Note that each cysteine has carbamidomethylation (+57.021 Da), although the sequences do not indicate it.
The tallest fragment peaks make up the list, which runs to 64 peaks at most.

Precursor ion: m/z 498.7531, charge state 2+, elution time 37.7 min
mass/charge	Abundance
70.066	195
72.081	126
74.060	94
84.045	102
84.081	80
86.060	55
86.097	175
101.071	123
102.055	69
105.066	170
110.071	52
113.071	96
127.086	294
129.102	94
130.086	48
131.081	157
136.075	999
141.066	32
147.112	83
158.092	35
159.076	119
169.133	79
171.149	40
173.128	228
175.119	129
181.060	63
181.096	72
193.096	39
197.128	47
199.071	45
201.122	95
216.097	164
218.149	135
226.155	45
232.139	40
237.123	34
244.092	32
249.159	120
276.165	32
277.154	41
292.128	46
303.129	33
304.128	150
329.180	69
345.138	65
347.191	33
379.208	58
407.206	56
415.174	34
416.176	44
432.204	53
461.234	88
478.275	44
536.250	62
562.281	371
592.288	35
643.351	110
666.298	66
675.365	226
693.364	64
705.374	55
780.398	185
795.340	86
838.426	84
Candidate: GTYLTNEAK (very strong, 99%)
Modified residues: none; Chemical formula: C43H69N11O16; Mass error: -0.7 ppm; Bond coverage: 7 of 8; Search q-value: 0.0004; From protein: Cell adhesion molecule 2 (Cadm2, Q8BLQ9); Position in protein: 397-405; Taxon: Mus musculus; Neutral mass: 995.492 Da
Ions assigned: 147.11 y1; 218.15 y2; 347.19 y3; 461.23 y4; 562.28 y5; 675.37 y6; 838.43 y7; 159.08 b2; 129.10 y1-H2O; 130.09 y1-NH3; 201.12 y2-NH3; 329.18 y3-H2O; 141.07 b2-H2O; 304.13 b3-H2O; 131.08 a2; 216.10 int TN; 244.09 int NE; 249.16 int YL-CO; 277.15 int YL; 345.14 int TNE; 416.18 int TNEA; 74.06 immonium T; 84.05 immonium E-H2O; 84.08 immonium K-NH3; 86.10 immonium L/I; 102.06 immonium E; 136.08 immonium Y

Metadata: The material is from Mus musculus. Sample conditions: genotype: wild type. The digesting enzyme was trypsin. Peptides were fragmented with HCD and the spectra were recorded on Q Exactive Plus.